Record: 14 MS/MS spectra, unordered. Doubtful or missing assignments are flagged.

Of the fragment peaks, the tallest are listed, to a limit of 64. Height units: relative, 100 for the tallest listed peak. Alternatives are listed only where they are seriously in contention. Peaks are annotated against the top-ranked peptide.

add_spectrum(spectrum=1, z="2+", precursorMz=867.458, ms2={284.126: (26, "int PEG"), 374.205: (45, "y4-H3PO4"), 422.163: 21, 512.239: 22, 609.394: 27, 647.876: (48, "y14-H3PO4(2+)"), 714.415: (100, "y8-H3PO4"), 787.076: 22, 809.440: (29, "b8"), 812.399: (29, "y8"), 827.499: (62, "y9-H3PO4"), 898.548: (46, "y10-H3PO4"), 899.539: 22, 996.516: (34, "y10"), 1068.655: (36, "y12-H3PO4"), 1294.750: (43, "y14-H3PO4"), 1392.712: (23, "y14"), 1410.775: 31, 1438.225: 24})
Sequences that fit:
1. ILDPEGLALGAVIAS(ph)SK | 50%
2. ILDPEGLALGAVIASS(ph)K | 40%
Same sequence; the site is what is uncertain.

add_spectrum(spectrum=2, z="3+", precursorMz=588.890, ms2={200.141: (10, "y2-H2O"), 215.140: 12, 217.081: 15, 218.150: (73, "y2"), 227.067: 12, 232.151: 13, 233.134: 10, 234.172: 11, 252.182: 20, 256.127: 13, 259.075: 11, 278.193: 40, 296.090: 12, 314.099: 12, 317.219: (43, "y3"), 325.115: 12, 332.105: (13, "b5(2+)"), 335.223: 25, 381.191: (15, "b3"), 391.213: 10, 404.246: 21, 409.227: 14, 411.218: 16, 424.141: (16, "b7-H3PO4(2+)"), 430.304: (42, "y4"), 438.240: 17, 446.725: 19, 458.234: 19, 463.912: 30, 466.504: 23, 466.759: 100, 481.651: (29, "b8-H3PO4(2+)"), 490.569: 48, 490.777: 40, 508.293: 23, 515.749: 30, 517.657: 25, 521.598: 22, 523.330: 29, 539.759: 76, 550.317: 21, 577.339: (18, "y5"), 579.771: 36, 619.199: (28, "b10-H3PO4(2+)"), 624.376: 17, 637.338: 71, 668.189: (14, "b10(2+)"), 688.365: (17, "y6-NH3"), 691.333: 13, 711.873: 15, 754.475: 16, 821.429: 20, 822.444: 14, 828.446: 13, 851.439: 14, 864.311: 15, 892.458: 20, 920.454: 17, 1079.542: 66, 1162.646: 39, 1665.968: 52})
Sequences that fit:
1. KDHS(ph)DS(ph)DDQM(ox)LVAK | 99%

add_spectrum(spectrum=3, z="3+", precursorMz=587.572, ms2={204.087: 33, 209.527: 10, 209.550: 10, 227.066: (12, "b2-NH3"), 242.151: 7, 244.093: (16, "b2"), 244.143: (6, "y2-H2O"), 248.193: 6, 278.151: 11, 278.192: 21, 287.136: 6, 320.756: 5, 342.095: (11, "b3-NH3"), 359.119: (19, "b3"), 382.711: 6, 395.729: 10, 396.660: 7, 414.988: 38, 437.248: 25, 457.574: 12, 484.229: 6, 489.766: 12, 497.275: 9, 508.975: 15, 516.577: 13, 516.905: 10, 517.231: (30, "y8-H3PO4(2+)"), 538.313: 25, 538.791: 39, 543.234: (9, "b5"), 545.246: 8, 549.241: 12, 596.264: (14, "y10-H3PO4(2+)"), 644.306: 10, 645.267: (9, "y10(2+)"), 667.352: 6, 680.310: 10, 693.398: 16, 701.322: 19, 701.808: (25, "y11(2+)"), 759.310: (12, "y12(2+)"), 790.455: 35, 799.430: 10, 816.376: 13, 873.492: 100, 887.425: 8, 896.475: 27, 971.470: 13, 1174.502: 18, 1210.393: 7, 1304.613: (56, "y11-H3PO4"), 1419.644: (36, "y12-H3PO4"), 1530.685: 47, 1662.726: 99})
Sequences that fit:
1. DQDLASC(cam)DRDRS(ph)SR | 55%
2. DQDLASC(cam)DRDRSS(ph)R | 35%
Same sequence; the site is what is uncertain.

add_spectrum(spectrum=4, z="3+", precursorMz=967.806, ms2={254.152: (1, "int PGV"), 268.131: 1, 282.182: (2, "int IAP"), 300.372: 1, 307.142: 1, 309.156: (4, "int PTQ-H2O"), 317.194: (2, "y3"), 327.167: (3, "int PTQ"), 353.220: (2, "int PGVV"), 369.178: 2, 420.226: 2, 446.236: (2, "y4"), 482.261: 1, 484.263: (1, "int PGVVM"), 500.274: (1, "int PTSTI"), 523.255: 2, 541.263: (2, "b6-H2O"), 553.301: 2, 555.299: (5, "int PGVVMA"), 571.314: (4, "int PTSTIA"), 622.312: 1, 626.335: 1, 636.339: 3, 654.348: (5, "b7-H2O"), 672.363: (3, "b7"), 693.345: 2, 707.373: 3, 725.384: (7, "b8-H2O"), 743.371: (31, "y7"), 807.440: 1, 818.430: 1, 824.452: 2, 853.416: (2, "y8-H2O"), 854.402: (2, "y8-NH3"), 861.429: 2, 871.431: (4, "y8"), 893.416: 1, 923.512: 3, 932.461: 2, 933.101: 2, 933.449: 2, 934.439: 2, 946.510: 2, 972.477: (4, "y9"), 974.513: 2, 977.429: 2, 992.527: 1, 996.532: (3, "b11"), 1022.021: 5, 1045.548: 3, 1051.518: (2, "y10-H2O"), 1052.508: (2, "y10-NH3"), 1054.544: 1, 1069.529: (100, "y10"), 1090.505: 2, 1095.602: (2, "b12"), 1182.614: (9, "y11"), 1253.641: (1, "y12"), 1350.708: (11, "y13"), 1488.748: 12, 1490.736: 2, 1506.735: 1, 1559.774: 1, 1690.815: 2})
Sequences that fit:
1. TAPTSTIAPGVVMASS(ph)PALPTQPAEEAAR | 70%
2. TAPTSTIAPGVVMAS(ph)SPALPTQPAEEAAR | 20%
Same sequence; the site is what is uncertain.

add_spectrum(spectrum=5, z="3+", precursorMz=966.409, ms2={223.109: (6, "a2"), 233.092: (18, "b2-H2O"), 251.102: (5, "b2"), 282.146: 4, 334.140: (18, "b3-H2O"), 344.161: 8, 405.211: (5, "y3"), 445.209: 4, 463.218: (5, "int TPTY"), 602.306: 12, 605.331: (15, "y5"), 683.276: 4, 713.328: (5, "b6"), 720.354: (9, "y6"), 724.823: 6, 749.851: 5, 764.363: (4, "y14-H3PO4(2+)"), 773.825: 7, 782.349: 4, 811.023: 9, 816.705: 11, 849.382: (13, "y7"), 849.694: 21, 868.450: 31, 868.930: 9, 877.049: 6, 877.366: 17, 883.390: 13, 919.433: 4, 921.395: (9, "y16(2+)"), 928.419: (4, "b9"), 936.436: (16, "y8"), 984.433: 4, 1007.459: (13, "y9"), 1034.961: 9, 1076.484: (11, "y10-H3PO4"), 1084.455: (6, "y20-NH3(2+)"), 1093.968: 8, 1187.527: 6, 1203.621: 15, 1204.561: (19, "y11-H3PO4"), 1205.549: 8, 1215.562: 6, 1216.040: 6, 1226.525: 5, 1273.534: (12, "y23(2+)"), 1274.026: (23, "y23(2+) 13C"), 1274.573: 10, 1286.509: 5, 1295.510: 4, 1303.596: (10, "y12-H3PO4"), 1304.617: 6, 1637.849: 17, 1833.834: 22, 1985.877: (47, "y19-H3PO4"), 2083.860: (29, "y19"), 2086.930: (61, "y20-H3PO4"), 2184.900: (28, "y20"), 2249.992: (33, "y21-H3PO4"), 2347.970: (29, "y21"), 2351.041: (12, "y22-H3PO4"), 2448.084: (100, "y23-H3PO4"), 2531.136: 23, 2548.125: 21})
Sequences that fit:
1. YSTPTYTGGQSESHVQS(ph)ASEDTVTER | 98%

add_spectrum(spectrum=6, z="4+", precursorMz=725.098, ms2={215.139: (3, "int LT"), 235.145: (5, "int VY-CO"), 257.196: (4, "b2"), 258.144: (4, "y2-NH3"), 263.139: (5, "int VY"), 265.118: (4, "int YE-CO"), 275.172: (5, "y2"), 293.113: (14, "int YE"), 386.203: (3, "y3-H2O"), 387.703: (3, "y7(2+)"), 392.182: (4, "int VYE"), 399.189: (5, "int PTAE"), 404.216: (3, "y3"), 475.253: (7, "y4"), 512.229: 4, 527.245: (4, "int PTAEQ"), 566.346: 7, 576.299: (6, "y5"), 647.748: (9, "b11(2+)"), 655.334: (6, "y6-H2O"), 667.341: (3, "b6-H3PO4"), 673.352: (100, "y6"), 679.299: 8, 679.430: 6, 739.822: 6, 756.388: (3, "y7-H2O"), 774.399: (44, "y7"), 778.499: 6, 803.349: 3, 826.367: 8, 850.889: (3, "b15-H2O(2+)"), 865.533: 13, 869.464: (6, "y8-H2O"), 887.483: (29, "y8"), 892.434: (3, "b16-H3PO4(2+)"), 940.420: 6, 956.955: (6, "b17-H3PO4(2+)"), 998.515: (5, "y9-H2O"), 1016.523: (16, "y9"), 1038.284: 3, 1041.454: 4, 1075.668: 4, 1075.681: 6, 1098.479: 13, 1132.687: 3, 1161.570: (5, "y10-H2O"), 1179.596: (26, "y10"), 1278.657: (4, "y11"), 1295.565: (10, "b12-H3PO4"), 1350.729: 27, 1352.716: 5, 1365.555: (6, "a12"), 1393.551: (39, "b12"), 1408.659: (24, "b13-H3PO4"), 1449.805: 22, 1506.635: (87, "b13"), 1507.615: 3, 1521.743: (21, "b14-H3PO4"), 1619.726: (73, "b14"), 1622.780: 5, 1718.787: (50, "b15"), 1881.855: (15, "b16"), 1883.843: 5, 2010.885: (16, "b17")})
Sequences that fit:
1. KKPEDS(ph)PSDDDVLIVYELTPTAEQK | 75%
2. KKPEDSPS(ph)DDDVLIVYELTPTAEQK | 20%
Same sequence; the site is what is uncertain.

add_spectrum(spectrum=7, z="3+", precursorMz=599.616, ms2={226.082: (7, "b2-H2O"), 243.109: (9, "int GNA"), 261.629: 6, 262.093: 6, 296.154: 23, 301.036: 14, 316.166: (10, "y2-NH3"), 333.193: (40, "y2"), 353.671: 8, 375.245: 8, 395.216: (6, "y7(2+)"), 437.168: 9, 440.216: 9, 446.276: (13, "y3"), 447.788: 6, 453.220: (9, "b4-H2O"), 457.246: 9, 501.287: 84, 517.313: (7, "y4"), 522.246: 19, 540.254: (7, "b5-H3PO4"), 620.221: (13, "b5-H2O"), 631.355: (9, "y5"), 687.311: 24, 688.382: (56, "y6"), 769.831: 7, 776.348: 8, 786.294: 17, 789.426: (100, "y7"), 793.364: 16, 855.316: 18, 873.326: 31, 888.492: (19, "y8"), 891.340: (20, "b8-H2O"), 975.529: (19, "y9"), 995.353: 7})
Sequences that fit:
1. ENARS(ph)PSSVTGNALWK | 98%

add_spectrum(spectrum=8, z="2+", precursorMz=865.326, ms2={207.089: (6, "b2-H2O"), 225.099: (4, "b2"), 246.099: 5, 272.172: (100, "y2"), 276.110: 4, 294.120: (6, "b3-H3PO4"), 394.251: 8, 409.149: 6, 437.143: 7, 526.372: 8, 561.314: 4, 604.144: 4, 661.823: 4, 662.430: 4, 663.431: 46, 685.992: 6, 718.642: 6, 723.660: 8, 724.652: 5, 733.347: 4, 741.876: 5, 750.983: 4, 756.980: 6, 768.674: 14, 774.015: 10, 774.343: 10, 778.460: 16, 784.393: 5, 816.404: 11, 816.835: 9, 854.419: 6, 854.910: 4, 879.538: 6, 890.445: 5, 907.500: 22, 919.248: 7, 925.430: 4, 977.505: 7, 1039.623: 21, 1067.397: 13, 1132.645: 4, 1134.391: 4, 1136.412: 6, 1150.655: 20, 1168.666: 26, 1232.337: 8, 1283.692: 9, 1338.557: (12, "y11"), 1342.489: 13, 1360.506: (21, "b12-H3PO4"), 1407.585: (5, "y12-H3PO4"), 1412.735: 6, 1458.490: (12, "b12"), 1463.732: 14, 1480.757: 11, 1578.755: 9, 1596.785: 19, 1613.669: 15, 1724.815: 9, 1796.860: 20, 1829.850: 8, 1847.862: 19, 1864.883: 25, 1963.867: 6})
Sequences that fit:
1. HSS(ph)PHQSEDEEDPR | 60%

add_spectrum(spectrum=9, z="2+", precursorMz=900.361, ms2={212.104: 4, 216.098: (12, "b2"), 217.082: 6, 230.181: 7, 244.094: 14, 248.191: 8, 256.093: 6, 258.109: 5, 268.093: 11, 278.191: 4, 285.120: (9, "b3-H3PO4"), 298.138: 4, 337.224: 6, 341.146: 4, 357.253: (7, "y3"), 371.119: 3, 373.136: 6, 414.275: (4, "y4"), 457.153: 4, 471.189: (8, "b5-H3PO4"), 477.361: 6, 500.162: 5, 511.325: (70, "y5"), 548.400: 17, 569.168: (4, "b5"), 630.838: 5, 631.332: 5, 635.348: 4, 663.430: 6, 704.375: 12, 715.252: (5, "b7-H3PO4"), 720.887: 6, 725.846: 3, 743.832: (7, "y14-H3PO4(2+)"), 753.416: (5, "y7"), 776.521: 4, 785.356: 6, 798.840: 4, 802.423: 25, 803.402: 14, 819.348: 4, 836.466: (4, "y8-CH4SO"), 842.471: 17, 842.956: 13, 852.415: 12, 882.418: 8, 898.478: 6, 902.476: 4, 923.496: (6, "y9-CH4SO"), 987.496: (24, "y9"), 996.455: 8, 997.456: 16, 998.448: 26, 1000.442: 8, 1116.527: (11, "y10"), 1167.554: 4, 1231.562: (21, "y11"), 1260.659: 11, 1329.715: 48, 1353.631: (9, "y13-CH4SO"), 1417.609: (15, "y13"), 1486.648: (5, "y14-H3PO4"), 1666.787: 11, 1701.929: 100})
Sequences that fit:
1. SQS(ph)GEDESM(ox)NQPGPIK | 95%

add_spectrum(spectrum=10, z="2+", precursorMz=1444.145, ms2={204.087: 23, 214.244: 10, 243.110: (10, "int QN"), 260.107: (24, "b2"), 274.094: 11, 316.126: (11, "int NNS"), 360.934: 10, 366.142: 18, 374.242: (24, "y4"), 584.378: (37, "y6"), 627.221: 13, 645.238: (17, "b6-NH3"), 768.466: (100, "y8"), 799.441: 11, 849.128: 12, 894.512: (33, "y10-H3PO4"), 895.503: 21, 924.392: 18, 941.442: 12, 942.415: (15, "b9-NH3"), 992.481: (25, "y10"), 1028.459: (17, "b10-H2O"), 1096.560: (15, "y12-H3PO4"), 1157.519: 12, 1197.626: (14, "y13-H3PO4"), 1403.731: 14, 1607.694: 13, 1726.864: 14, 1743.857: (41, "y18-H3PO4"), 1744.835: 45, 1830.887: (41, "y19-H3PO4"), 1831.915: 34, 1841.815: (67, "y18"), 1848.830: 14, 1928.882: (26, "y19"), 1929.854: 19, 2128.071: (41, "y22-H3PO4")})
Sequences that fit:
1. MQNNSSPSISPNTSFTSDGS(ph)PSPLGGIK | 90%

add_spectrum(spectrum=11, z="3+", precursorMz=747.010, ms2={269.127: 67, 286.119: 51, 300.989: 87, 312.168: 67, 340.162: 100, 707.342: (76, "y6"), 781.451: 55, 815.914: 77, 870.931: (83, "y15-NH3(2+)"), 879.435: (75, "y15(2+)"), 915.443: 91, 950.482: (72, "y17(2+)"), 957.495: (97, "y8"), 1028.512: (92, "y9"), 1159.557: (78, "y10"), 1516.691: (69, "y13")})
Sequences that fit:
1. TS(ph)AAAQLDELMAHLTEMQAK | 70%
2. T(ph)SAAAQLDELMAHLTEMQAK | 20%
Same sequence; the site is what is uncertain.

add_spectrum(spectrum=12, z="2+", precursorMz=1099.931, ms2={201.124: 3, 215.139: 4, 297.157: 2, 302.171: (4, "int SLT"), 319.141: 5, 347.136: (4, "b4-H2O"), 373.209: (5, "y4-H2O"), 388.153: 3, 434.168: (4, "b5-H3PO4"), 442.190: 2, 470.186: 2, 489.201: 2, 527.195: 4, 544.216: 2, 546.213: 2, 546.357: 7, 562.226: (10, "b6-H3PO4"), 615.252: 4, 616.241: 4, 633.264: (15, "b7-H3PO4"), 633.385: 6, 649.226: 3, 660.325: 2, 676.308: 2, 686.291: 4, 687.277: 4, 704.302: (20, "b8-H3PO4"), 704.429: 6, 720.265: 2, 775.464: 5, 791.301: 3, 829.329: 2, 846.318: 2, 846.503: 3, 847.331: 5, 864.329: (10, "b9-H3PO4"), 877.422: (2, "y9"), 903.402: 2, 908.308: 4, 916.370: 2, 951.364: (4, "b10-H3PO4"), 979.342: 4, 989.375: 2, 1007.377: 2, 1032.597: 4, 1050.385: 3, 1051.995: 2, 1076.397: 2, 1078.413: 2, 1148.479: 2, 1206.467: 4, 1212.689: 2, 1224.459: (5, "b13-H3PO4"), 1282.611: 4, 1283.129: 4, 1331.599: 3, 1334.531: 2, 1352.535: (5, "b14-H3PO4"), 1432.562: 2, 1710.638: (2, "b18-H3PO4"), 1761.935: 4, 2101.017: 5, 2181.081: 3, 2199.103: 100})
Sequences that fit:
1. GGSYS(ph)QAAC(cam)SDSAQGSDVSLTA | 45%
2. GGS(ph)YSQAAC(cam)SDSAQGSDVSLTA | 40%
Same sequence; the site is what is uncertain.

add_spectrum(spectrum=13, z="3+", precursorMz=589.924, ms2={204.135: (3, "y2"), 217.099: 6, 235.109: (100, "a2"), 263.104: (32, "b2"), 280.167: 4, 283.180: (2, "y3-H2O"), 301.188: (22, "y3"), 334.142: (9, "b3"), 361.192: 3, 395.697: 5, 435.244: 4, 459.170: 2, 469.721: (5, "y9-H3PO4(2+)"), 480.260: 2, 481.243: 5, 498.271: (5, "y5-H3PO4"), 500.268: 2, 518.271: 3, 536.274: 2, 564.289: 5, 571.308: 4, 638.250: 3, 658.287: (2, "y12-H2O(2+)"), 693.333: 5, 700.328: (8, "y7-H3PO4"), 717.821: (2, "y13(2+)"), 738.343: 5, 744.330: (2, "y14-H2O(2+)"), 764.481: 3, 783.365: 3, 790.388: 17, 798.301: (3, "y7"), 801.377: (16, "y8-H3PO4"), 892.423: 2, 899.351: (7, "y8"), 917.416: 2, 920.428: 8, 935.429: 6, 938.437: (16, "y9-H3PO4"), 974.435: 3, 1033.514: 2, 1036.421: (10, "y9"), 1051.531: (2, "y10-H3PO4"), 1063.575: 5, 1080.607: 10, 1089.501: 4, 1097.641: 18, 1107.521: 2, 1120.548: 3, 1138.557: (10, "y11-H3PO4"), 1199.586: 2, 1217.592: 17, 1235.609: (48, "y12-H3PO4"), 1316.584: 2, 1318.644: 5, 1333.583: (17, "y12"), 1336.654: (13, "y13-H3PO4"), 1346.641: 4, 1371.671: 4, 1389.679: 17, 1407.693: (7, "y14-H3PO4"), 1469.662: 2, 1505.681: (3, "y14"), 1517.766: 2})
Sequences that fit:
1. DFATPSLHTSDQS(ph)PGK | 90%
2. DFATPSLHTS(ph)DQSPGK | 5%
Same sequence; the site is what is uncertain.

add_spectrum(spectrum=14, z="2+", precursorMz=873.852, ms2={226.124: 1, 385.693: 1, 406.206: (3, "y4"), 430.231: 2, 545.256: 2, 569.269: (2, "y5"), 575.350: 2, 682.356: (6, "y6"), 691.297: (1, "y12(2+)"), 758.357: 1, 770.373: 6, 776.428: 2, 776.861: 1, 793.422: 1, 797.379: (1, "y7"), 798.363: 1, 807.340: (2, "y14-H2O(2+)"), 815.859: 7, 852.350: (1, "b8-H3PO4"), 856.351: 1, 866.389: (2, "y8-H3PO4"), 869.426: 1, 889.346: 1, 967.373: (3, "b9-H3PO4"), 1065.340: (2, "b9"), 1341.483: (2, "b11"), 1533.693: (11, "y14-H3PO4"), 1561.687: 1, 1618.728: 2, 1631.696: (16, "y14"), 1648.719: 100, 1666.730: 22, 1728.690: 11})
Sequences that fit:
1. DSYSSSRS(ph)DLYSSGR | 50%
2. DSYSSS(ph)RSDLYSSGR | 15%
3. DSYS(ph)SSRSDLYSSGR | 15%
4. DSYSS(ph)SRSDLYSSGR | 15%
Same sequence; the site is what is uncertain.

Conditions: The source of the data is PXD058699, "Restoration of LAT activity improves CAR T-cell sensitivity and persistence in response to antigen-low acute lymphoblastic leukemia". Organism of origin: Homo sapiens. The digestion used trypsin. Source instrument: Q Exactive HF-X. Charge deconvolution was applied to those fragments whose charge was readable.